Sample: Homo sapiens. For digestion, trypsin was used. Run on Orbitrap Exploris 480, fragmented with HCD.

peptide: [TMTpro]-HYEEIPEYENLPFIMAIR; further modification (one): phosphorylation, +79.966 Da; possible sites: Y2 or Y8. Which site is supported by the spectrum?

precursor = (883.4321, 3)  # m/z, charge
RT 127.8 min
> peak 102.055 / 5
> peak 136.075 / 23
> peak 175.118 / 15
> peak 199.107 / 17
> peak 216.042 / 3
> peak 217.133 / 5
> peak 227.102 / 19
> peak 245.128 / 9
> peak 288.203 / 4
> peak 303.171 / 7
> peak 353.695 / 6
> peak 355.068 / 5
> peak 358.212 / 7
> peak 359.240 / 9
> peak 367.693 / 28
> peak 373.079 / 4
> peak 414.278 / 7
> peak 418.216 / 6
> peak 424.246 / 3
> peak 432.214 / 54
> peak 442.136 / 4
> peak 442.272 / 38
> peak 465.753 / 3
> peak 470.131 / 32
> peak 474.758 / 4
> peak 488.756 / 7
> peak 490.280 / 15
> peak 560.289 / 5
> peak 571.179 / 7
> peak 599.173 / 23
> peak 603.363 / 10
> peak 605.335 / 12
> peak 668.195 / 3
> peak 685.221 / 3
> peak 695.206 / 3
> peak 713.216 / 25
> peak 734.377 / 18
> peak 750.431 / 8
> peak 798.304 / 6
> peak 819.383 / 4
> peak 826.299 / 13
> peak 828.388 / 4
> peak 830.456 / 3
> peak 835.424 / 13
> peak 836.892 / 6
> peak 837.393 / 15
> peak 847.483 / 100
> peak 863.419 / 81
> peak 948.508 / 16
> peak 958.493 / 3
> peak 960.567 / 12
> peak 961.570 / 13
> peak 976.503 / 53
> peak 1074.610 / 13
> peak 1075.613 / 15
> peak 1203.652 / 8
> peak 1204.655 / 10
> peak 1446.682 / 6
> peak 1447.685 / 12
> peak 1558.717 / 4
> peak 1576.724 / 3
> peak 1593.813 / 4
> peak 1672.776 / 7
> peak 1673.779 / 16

The position is Y8, as in [TMTpro]-HYEEIPEY[Phospho]ENLPFIMAIR. Agreement with b4++ at 432.214, b4+ at 863.419 and b5+ at 976.503 is found for Y8 but not for Y2.

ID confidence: high
Assigned peaks: {"102.055": "imm(E)", "136.075": "imm(Y)", "175.118": "y1+", "199.107": "internal PE-CO", "216.042": "imm(Y(ph))", "217.133": "internal PF-CO", "227.102": "internal PE", "245.128": "internal PF", "288.203": "y2+", "303.171": "b2++", "355.068": "internal EY[Phospho]-H2O", "358.212": "internal LPF", "359.240": "y3+", "367.693": "b3++", "373.079": "internal EY[Phospho]", "414.278": "a1+", "424.246": "y7++", "432.214": "b4++", "442.272": "b1+", "470.131": "internal PEY[Phospho]", "488.756": "b5++", "490.280": "y4+", "560.289": "internal PFIMA", "599.173": "internal PEY[Phospho]E", "603.363": "y5+", "605.335": "b2+", "713.216": "internal PEY[Phospho]EN", "734.377": "b3+", "750.431": "y6+", "826.299": "internal PEY[Phospho]ENL", "830.456": "y7-NH3+", "835.424": "a4+", "836.892": "y13++", "847.483": "y7+", "863.419": "b4+", "948.508": "a5+", "958.493": "b5-H2O+", "960.567": "y8+", "961.570": "y8+ M+1", "976.503": "b5+", "1074.610": "y9+", "1075.613": "y9+ M+1", "1203.652": "y10+", "1204.655": "y10+ M+1", "1446.682": "y11+", "1672.776": "y13+"}